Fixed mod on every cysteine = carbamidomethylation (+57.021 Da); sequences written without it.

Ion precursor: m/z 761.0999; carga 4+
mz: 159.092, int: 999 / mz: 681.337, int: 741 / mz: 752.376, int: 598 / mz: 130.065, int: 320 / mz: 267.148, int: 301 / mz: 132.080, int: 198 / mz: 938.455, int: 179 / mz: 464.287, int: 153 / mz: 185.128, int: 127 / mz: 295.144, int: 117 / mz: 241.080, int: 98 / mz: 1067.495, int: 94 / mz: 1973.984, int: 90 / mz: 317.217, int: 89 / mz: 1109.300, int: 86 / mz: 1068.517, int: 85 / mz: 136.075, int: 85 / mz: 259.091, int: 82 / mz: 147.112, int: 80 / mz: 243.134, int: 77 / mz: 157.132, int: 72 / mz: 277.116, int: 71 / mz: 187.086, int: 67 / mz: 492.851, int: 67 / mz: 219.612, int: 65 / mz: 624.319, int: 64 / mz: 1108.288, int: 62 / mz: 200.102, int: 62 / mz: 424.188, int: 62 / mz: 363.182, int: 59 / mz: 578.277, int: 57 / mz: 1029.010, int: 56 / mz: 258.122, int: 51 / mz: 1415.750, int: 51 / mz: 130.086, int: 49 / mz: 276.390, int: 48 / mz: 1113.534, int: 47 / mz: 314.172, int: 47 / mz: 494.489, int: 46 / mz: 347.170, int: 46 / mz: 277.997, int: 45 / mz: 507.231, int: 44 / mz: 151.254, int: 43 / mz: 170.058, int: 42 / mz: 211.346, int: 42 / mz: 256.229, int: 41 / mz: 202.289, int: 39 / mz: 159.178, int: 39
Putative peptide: FFETCDLDNDKYIALEEWAGCFGIK [90%]
Mods: only the fixed ones
Mass error: +2.7 ppm
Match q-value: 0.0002
Protein match: SPARC (Sparc, P07214)
Residues: 268-292
Protein's organism: Mus musculus
Neutral mass: 3040.370 Da
Order not shown by the fragments: T4-E16, G23-I24
Annotation:
m/z 130.086: y1-NH3
m/z 136.075: imm Y
m/z 147.112: y1
m/z 157.132: internal-IA-CO
m/z 159.092: imm W
m/z 185.128: internal-IA
m/z 241.080: internal-EE-H2O
m/z 243.134: internal-LE
m/z 258.122: internal-WA
m/z 259.091: internal-EE
m/z 267.148: a2
m/z 277.116: internal-FE
m/z 295.144: b2
m/z 314.172: internal-ALE
m/z 317.217: y3
m/z 424.188: b3
m/z 464.287: y4
m/z 507.231: b4-H2O
m/z 624.319: y5
m/z 681.337: y6
m/z 752.376: y7
m/z 938.455: y8
m/z 1067.495: y9

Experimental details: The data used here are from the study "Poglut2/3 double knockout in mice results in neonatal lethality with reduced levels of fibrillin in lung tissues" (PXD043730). In terms of species, the sample is from Mus musculus. Protease: trypsin. The instrument in this experiment was Q Exactive; ions were fragmented by HCD.